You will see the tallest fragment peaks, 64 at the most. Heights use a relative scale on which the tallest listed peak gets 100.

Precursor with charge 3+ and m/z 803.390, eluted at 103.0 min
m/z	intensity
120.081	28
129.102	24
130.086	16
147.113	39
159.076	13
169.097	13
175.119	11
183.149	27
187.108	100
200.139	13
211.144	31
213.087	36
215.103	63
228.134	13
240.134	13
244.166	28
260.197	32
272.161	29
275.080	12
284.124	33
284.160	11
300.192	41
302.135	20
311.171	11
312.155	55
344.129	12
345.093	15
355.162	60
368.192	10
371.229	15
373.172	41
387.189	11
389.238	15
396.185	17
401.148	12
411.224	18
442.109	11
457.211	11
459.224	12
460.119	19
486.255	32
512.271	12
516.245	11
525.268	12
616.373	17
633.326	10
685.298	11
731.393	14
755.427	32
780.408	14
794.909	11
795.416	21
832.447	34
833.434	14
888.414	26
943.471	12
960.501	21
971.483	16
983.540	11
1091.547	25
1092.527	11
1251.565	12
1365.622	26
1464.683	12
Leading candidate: DVSALFPDVVNC(cam)MQTDNLELK (0.99)
PTMs: carbamidomethylation on C12
Theoretical neutral mass: 2407.1399 Da
Bonds covered: 16 of 20
Fragment assignments: 120.081 = imm(F), 129.102 = y1-H2O, 130.086 = y1-NH3, 147.113 = y1, 159.076 = int(SA), 187.108 = a2, 200.139 = int(NL-CO), 213.087 = int(PD), 215.103 = b2, 228.134 = int(NL), 260.197 = y2, 272.161 = int(SAL), 275.080 = int(NC(cam)), 284.124 = b3-H2O, 302.135 = b3, 312.155 = int(PDV), 355.162 = b4-H2O, 371.229 = y3-H2O, 373.172 = b4, 389.238 = y3, 411.224 = int(PDVV), 459.224 = int(FPDV), 486.255 = b5, 525.268 = int(PDVVN), 616.373 = y5, 633.326 = b6, 685.298 = int(PDVVNC(cam)), 731.393 = y6, 832.447 = y7, 888.414 = y15²⁺, 943.471 = y8-NH3, 960.501 = y8, 1091.547 = y9, 1251.565 = y10, 1365.622 = y11, 1464.683 = y12

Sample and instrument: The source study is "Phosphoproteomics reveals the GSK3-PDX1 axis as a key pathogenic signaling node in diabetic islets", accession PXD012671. The study's record names Homo sapiens and Mus musculus. Sample conditions: material: pancreatic islets. Digestion of the proteins employed trypsin. Note that the data were acquired on Q Exactive with HCD fragmentation.